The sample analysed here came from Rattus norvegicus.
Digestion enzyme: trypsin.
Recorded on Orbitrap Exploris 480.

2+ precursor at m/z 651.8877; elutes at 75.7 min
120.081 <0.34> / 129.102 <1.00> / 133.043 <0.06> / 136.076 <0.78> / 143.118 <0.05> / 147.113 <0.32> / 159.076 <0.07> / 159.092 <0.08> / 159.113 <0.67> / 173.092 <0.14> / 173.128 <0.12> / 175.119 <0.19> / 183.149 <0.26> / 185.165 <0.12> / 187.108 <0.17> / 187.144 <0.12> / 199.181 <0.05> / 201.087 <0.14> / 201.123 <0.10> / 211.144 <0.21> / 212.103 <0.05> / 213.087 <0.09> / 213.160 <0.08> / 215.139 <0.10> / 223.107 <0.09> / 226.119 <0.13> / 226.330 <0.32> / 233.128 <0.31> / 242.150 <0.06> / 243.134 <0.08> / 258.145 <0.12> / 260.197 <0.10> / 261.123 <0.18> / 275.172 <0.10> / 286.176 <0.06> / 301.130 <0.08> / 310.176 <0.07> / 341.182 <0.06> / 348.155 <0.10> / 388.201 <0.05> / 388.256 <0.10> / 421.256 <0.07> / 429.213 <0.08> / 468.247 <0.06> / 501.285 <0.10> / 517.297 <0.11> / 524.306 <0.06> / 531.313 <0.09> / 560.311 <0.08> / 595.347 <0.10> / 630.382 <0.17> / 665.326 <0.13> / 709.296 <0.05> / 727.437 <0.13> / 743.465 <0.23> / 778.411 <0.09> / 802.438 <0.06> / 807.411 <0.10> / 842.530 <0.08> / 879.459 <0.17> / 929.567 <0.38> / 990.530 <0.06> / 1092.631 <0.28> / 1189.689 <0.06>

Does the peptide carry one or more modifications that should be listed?
Nope.

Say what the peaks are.
ion	m/z
y1	147.113
y2	275.172
y3	388.256
y4	517.297
y5	630.382
y6	743.465
y7	842.530
y8	929.567
y9	1092.631
y10	1189.689
y10++	595.347
b2	211.144
b5	560.311
y1-H2O	129.102
y2-NH3	258.145
a2	183.149
internal-PYS	348.155
Y immonium	136.076

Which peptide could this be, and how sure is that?
LPYSVLLEIQK
Reliability: 0.99